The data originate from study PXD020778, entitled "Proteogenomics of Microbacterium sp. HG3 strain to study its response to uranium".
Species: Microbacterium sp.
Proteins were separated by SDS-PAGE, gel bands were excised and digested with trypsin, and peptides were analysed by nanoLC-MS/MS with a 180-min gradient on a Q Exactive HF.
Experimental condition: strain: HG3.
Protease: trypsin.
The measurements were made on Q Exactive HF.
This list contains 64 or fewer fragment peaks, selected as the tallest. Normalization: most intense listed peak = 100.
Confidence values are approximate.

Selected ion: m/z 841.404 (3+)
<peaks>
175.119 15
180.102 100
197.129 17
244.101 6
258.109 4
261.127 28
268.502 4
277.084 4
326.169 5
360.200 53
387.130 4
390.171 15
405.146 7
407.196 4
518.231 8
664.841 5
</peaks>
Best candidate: LM(+15.99)EQLGYLDDPADRLGMLDGQR
Conf.: 90%
Alternative assignments: none in contention
PTMs: oxidation on M2
Molecular formula: C106H172N30O37S2
Calculated monoisotopic mass: 2521.1941 Da
Matched intensity: 58%
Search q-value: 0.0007
Matched peaks:
360.200 y3
261.127 b2
197.129 b2-CH4SO
175.119 y1
390.171 b3
518.231 b4
405.146 internal M(+15.99)EQ
664.841 y12++
326.169 b3-CH4SO
277.084 internal M(+15.99)E
258.109 internal EQ